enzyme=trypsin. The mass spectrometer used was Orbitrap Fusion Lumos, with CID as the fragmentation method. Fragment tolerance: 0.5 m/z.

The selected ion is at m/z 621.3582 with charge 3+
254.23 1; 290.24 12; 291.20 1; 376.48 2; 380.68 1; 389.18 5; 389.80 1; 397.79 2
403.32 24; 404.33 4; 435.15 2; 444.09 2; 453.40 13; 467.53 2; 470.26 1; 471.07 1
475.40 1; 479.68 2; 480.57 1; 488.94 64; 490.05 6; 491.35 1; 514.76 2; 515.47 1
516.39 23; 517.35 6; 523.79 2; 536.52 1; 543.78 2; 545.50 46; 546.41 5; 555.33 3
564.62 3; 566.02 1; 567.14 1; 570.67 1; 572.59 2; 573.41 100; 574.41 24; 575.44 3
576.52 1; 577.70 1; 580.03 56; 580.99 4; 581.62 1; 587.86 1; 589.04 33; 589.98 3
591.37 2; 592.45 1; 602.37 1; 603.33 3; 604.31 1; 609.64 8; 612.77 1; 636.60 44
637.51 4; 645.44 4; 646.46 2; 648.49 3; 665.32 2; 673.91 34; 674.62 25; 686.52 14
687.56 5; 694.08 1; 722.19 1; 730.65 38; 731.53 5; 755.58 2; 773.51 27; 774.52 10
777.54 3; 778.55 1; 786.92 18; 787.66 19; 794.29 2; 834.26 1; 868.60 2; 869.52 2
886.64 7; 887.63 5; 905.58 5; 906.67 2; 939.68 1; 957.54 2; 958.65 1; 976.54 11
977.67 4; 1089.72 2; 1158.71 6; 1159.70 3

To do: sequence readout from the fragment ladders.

The precursor is at m/z 621.3582, its charge is 3+, and its neutral mass is 1861.053 Da.

y ladder (C-terminus first), start = water + proton (19.018):
y2 290.24: +271.22 = perhaps D + R (order unknown)
y3 403.32: +113.08 = L/I
y4 516.39: +113.07 = L/I
y5 573.41: +57.02 = G
y6 686.52: +113.11 = L/I
y7 773.51: +86.99 = S
y8 886.64: +113.13 = L/I
Gap from the last y ion to MH+: 975.42 = a gap that this step does not resolve

Reading from the N-terminal end, the b series starts at a proton (1.007):
b ion 591.37: +590.36 = a gap that this step does not resolve
b ion 648.49: +57.12 = G
b ion 777.54: +129.05 = E
b ion 905.58: +128.04 = Q
b ion 976.54: +70.96 = A
b ion 1089.72: +113.18 = L/I

Result: [590.36 Da]GEQALSLGLL[271.22 Da], incomplete where a mass is shown. L stands for leucine or isoleucine, which have the same mass.

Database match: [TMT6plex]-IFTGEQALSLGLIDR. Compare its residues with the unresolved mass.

- [TMT6plex]-IFT: calculated 590.363, observed 590.36
- DR: calculated 271.128, observed 271.22
Total: 1861.051 Da calculated, 1861.053 Da from the precursor.

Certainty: 0.99
Ions assigned: 573.41 y5, 488.94 b7^2, 580.03 b9-H2O^2, 545.50 b8^2, 636.60 y12^2, 730.65 b12^2, 673.91 b11^2, 589.04 b9^2, 773.51 y7, 403.32 y3, 574.41 y5 iso1, 516.39 y4, 786.92 b13^2, 686.52 y6, 453.40 b6^2, 290.24 y2, 976.54 b7, 774.52 y7 iso1, 886.64 y8, 1158.71 b9-H2O, 517.35 y4 iso1, 687.56 y6 iso1, 905.58 b6, 404.33 y3 iso1, 977.67 b7 iso1, 645.44 b10^2, 555.33 y5-H2O, 777.54 b5, 648.49 b4, 868.60 y8-H2O, 1089.72 b8, 591.37 b3, 444.09 y8^2, 906.67 b6 iso1, 778.55 b5 iso1